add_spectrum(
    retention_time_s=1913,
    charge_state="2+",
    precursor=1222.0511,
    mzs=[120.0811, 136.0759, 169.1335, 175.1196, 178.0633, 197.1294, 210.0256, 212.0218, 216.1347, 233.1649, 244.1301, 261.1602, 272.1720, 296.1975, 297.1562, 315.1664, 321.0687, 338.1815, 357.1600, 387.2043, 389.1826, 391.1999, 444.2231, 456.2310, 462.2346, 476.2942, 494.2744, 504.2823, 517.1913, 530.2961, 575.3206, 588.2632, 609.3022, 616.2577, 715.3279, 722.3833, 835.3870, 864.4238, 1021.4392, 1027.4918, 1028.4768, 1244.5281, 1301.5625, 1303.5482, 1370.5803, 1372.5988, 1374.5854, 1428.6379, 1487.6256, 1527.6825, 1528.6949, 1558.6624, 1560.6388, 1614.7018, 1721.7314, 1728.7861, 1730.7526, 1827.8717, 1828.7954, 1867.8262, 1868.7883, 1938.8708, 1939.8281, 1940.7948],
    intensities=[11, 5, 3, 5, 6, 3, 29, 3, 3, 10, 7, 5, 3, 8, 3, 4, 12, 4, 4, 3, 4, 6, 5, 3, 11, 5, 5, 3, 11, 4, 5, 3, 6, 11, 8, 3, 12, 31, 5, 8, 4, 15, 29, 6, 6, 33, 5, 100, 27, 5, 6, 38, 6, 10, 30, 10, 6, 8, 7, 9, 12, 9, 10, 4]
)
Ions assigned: {"175.1196": "y1", "272.1720": "y2", "835.3870": "y7", "1021.4392": "y9", "1428.6379": "y12", "1728.7861": "y15", "1827.8717": "y16", "321.0687": "b2", "517.1913": "b4", "616.2577": "b5", "715.3279": "b6", "588.2632": "a5", "296.1975": "internal PVV", "357.1600": "internal C[+57.0215]PV", "456.2310": "internal C[+57.0215]PVV", "120.0811": "imm F", "136.0759": "imm Y"}
Top hit: C[+57.0215]C[+57.0215]PVVVNSVPFYADAQGC[+57.0215]FPR
Chance of being right: 0.99
Next best: n/a
Chemical formula: C107H159N29O31S3
Monoisotopic mass: 2442.0919 Da
Share of listed intensity explained: 32%
Cleavages seen: 9 of 20
Precursor neutral mass: 2442.088 Da

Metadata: Sampled organism(s): Acanthamoeba castellanii str. Neff. Cysts bead-beaten, cyst walls purified on Percoll gradient and membrane filtration, reduced, alkylated, trypsin or chymotrypsin digestion; C18 nanoUPLC, 2-40% ACN gradient 40 or 90 min, Q Exactive or Q Exactive HF, data-dependent. The sample: strain: Neff; material: purified mature cyst walls. Peptides were generated by digestion with trypsin.